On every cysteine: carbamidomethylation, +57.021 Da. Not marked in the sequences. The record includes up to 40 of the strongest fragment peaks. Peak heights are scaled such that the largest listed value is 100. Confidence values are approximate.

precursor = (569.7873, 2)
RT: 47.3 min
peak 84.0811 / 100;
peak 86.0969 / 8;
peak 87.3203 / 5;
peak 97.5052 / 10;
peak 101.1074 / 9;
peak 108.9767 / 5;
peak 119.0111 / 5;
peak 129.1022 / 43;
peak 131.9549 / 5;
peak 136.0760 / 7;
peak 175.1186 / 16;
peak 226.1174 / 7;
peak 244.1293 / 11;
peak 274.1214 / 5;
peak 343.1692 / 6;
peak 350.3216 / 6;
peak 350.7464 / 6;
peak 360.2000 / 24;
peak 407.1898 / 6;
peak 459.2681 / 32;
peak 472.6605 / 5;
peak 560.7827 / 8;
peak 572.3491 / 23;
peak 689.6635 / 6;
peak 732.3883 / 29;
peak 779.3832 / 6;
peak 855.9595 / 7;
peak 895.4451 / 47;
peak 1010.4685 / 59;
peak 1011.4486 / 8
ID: KDYCIVGGAR, 0.99
Mods: only the fixed ones | Formula: C48H79N15O15S | Monoisotopic mass: 1137.5601 Da | Explained intensity: 79% | Cleavages seen: 7 of 9 | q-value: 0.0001 | Order not shown by the fragments: G7-A9
Peaks accounted for: K-NH3 immonium 84.0811 | L/I immonium 86.0969 | a1 101.1074 | Y immonium 136.0760 | y1 175.1186 | b2-H2O 226.1174 | b2 244.1293 | int(CI) 274.1214 | y4-NH3 343.1692 | y4 360.2000 | b3 407.1898 | y5 459.2681 | p-H2O^2 560.7827 | y6 572.3491 | y7 732.3883 | b6 779.3832 | y8 895.4451 | y9 1010.4685

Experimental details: Species listed for the study: Leishmania tarentolae and Trypanosoma cruzi cruzi. Peptides were produced with trypsin as the protease. The data come from Q Exactive.